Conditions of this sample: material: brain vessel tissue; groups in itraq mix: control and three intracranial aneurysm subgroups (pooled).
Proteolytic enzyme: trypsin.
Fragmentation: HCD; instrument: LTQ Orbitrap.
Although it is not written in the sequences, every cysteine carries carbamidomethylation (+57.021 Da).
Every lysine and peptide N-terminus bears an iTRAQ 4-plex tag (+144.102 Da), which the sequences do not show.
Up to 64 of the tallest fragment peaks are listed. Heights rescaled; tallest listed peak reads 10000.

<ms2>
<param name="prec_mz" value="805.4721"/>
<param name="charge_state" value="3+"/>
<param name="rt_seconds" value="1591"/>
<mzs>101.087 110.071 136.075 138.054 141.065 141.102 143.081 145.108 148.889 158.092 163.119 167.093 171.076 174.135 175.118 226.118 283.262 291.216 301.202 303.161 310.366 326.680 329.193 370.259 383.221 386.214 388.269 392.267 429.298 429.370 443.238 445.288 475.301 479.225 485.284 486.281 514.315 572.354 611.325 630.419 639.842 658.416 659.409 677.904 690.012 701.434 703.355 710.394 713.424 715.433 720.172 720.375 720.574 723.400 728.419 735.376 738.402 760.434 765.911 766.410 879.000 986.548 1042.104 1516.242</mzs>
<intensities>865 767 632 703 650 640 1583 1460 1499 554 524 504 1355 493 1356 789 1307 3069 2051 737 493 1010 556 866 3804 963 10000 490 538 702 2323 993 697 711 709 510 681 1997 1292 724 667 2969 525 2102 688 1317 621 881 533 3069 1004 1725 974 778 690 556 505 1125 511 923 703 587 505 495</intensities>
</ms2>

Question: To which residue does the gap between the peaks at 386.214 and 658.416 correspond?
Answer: The peaks are 272.202 apart, matching lysine (K) with an iTRAQ 4-plex tag with residue mass 272.197.

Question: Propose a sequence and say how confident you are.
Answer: {"SGPKPFSAPKPQTSPSPK": "strong"}

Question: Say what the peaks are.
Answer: {"291.216": "y1", "388.269": "y2", "475.301": "y3", "572.354": "y4", "760.434": "y6", "677.904": "y10++", "713.424": "y11++", "879.000": "y14++", "386.214": "b3", "658.416": "b4", "715.433": "b10++", "370.259": "y2-H2O", "486.281": "b7-H2O++", "630.419": "a4", "145.108": "tag ion"}